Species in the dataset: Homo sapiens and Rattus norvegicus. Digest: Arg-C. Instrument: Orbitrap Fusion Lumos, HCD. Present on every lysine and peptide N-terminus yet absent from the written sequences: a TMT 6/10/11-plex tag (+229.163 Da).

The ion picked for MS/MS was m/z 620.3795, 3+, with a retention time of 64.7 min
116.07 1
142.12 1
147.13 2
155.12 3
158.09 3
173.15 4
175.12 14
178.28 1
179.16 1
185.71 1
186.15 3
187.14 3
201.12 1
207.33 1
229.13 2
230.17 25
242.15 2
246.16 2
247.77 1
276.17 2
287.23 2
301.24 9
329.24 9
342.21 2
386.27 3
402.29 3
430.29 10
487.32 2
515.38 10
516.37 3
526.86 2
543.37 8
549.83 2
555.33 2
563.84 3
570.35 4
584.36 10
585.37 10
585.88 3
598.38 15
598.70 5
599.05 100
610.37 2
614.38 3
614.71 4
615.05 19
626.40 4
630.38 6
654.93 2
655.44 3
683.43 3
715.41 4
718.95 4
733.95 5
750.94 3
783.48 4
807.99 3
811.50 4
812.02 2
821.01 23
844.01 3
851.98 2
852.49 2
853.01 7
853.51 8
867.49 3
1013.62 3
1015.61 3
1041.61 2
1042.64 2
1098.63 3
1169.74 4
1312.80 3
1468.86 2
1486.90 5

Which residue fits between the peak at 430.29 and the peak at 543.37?
The gap amounts to 113.08; the matching residue is leucine or isoleucine (L/I) at residue mass 113.08.

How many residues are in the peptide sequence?
A total of 12 residues.

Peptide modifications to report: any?
Yes, report oxidation on M4.

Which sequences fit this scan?
VTIM(ox)PKDIQLAR
Est. probability: 0.99
Runners-up: none in contention

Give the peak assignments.
158.09 y1-NH3, 175.12 y1, 229.13 y2-NH3, 230.17 cleaved tag, 246.16 y2, 301.24 a1, 329.24 b1, 342.21 y3-NH3, 402.29 a2, 430.29 b2, 515.38 a3, 543.37 b3, 585.37 y8^2, 599.05 parent-CH4SO^3, 614.38 parent-H2O^3, 614.71 parent-NH3^3, 630.38 b7^2, 683.43 PKDI internal, 715.41 y6, 750.94 b9^2, 1169.74 y8